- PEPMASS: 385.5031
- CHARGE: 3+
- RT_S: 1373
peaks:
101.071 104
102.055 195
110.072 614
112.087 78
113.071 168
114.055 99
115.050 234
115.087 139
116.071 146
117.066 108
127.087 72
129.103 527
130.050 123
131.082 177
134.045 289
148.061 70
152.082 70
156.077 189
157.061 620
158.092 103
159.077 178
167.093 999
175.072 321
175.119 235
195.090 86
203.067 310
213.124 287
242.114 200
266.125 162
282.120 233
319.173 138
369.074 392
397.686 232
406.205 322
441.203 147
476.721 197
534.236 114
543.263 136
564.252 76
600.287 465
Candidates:
1. SDASH[Carbamidomethyl]GHSGSR, probability 90%
Molecular formula: C43H67N19O19 | Monoisotopic mass: 1153.4861 Da | Cleavages seen: 9 of 10 | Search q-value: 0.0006 | Protein match: Filaggrin (FLG, P20930) | Measured neutral mass: 1153.487 Da | Order not shown by the fragments: G9-S10
Peaks accounted for: 175.12 y1, 319.17 y3, 406.21 y4, 543.26 y5, 600.29 y6, 397.69 y7++, 441.20 y8++, 476.72 y9++, 534.24 y10++, 203.07 b2, 158.09 y1-NH3, 175.07 a2, 282.12 internal GHS, 110.07 imm H, 112.09 imm R-NH3

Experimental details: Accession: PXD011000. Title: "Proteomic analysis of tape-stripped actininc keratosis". The specimen is from Homo sapiens. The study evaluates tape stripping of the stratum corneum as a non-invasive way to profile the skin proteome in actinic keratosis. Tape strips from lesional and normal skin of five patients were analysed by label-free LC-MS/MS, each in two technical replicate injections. Conditions of this sample: material: skin stratum corneum (tape strip); clinical group: actinic keratosis lesion. Digested with trypsin. Recorded with HCD fragmentation (instrument: Q Exactive).